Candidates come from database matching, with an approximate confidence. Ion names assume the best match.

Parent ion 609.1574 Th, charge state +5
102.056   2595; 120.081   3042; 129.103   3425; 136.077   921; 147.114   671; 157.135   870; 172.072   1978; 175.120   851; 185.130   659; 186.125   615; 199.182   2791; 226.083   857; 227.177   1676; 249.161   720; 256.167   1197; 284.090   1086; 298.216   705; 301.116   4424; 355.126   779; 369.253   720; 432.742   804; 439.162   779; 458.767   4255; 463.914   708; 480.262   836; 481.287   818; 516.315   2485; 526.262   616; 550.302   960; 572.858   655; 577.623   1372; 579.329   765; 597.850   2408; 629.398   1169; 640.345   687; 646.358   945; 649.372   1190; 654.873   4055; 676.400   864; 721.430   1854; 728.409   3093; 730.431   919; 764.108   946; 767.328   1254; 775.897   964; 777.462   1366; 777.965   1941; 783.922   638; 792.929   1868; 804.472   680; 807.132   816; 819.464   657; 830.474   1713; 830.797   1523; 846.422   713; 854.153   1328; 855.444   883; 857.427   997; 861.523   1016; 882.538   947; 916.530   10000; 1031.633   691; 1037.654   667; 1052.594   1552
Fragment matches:
* 102.056 = E immonium
* 120.081 = F immonium
* 129.103 = y1-18
* 147.114 = y1
* 199.182 = a2
* 227.177 = b2
* 298.216 = b3
* 369.253 = b4
* 777.462 = y13(2+)
* 777.965 = y13(2+)+i
* 830.474 = y22(3+)
* 854.153 = y23(3+)
* 882.538 = y15(2+)
* 1037.654 = y9
* 1052.594 = b20(2+)
Sequence: LLAALAAEGKPQDPLFQQIVAKKDHLVK, fairly high, 90%
Modifications: none
Monoisotopic mass: 3040.7437 Da
Error: +2.3 ppm
Source protein: Pyruvate:ferredoxin oxidoreductase (DEACI_1060, A0A8S0XVN2)
Protein positions: 932-959
Protein's organism: Acididesulfobacillus acetoxydans
Neutral mass: 3040.751 Da
Probably co-isolated: NGEPGIVFLDR (2+, m/z 608.82): b2 172.072, y1 175.120, b3 301.116, y4 550.302, y5 649.372, y8 916.530

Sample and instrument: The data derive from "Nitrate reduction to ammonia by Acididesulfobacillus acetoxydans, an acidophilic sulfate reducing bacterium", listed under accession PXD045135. The sample material stems from Acididesulfobacillus acetoxydans. Sample conditions: strain: DSM 29876; material: cells; medium: anoxic basal medium with glycerol and yeast extract; time: mid-exponential phase; treatment: sulfate as electron acceptor (20 mM sulfate). Digestion enzyme: trypsin. The mass spectrometer used was Orbitrap Exploris 480, with HCD as the fragmentation method.